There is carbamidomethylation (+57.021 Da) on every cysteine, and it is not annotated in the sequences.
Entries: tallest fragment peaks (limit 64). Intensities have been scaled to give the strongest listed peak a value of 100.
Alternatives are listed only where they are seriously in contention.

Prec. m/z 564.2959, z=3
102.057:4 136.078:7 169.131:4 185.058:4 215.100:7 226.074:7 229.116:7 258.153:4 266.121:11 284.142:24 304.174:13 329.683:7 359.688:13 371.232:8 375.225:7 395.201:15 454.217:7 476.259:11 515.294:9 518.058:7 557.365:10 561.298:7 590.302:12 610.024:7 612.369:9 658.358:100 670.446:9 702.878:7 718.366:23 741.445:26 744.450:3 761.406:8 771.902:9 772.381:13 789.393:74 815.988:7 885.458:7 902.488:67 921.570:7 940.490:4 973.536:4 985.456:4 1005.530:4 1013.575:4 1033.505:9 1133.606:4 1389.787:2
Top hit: AGHPLNQALMPWVEK - confident, 99%
Calculated monoisotopic mass: 1689.8661 Da; Intensity explained: 69%; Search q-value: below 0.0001; Precursor neutral mass: 1689.866 Da; Residues the ladder does not order: A1-H3, P4-L5, V13-K15
Marked peaks:
mz,ion
658.358,y_5
789.393,b_8
902.488,b_9
284.142,internal PW
718.366,b_7
395.201,b_8++
359.688,b_7++
772.381,b_8-NH3
590.302,b_6
476.259,b_5
266.121,b_3
1033.505,b_10
761.406,a_8
885.458,b_9-NH3
229.116,internal VE
329.683,y_5++
375.225,y_3
561.298,y_4
973.536,y_8
1005.530,a_10

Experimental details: This one is from Sus scrofa domesticus. Conditions of this sample: material: spermatozoa. Digest: trypsin. The mass spectrometer was TripleTOF 5600.